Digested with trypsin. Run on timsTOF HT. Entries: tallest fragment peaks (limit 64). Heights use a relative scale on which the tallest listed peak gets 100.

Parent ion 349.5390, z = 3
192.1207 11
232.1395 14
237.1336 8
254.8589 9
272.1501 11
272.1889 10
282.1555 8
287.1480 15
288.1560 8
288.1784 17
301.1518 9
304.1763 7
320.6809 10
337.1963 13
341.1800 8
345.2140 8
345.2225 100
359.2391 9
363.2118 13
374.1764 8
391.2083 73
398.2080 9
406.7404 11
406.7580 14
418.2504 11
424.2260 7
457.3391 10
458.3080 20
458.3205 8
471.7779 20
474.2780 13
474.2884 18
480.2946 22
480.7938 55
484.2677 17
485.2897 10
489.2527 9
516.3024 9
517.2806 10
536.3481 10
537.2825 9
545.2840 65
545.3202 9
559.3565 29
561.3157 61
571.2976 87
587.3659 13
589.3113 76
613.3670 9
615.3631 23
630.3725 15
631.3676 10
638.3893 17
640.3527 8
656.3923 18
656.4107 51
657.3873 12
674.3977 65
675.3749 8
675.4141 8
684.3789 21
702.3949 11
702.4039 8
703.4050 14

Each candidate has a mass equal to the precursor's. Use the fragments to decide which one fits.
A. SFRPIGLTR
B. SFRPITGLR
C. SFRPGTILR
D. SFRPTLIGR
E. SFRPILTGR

D (SFRPTLIGR). Looking at matched b and y ions, we get 5 for A, 7 for B, 6 for C, 10 for D and 6 for E.

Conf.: very high
Ions assigned:
232.1395 → y2
345.2225 → y3
458.3080 → y4
559.3565 → y5
656.4107 → y6
406.7580 → y7^2+
480.2946 → y8^2+
391.2083 → b3
589.3113 → b5
702.3949 → b6
638.3893 → y6-H2O
471.7779 → y8-NH3^2+
374.1764 → b3-NH3
571.2976 → b5-H2O
684.3789 → b6-H2O
363.2118 → a3
561.3157 → a5
674.3977 → a6
304.1763 → int FR